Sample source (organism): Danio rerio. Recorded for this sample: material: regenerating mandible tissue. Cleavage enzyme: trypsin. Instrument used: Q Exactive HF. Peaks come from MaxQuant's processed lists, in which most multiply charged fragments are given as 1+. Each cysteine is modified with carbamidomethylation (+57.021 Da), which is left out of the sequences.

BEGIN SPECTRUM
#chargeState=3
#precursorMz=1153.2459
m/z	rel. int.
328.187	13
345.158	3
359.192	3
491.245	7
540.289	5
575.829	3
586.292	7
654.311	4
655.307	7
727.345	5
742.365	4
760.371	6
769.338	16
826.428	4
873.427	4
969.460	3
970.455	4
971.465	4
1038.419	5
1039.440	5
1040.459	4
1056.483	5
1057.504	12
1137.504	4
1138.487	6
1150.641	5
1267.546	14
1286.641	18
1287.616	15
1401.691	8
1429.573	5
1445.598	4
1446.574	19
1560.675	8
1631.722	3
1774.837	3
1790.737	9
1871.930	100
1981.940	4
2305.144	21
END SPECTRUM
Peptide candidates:
1. IVDVTNTTIDISWQPPLYN[+0.9840]GGGEILGYHVER [uncertain]
Measured neutral mass: 3456.716 Da
Marked peaks: 328.19 = b3, 540.29 = y4, 586.29 = PPLYN[+0.9840] internal, 742.37 = y6-H2O, 760.37 = y6, 826.43 = b8-H2O, 1286.64 = y12, 1401.69 = y13, 1871.93 = y17